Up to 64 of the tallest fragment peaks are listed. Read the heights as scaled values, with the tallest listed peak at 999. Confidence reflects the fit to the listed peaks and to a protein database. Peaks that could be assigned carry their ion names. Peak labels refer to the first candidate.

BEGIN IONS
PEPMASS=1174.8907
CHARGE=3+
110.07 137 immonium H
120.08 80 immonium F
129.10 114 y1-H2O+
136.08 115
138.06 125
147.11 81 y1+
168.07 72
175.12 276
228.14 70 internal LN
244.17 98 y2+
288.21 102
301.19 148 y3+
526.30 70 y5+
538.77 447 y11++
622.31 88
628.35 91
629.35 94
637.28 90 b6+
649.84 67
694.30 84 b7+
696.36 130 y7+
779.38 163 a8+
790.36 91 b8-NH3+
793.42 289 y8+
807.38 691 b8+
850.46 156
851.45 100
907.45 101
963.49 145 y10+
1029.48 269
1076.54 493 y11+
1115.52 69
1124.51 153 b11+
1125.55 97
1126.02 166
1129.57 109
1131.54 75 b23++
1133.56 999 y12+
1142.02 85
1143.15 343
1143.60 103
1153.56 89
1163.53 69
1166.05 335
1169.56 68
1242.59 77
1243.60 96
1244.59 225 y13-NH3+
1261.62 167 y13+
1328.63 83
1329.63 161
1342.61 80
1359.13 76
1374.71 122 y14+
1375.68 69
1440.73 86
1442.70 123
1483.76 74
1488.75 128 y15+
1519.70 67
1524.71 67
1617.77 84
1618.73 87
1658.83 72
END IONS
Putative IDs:
- GHQGEQGLP[+15.9949]GFSTSGSSSFGLNLQGP[+15.9949]P[+15.9949]GPP[+15.9949]GPQGPK (0.35)

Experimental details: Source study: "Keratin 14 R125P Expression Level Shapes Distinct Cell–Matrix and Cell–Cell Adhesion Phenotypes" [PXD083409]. The sample originates from Homo sapiens. Enzymatic digestion was performed using trypsin. Data were collected on Q Exactive HF.